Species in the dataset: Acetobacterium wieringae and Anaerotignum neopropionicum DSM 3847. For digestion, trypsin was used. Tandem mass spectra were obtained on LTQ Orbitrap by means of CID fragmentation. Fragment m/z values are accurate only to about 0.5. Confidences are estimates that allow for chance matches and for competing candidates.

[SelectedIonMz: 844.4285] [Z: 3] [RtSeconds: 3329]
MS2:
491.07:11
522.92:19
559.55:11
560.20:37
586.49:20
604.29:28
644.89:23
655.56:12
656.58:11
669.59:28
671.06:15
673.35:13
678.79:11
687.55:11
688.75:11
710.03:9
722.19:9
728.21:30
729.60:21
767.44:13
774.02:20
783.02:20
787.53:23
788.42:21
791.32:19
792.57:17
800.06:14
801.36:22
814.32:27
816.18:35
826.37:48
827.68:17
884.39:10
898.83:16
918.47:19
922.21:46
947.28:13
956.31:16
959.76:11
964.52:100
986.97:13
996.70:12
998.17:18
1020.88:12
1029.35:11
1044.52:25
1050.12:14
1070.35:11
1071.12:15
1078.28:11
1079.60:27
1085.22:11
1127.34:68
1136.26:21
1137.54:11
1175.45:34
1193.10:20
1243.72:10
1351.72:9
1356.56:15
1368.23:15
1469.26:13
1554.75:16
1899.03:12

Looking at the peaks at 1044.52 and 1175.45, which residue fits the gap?
The gap is 130.93, which matches methionine (M), residue mass 131.04.

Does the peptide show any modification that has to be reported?
Negative.

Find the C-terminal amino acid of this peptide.
K, lysine.

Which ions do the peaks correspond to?
  491.07 b4
  522.92 y9^2
  560.20 y5
  604.29 b5
  644.89 y11^2
  673.35 a6
  678.79 b11^2
  801.36 y7
  922.21 b15^2
  964.52 y16^2
  986.97 b16^2
  1020.88 y17^2
  1044.52 y9
  1079.60 b18^2
  1136.26 y19^2 or b19^2
  1175.45 y10
  1193.10 b20^2
  1356.56 b11

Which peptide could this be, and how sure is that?
LFTEIPYTDYLMNEIQGELNK
Chance of being right: 90%
Alternative assignments: -

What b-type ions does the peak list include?
b4, b5, b11, b15, b16, b18 and b20.

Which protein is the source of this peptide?
FAD-dependent oxidoreductase (LNN31_11330, A0ABY6HCT5, Acetobacterium wieringae), residues 1147 to 1167 (not unique: other genes encoding it, 2).

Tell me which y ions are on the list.
y5, y7, y9, y10, y11, y16 and y17.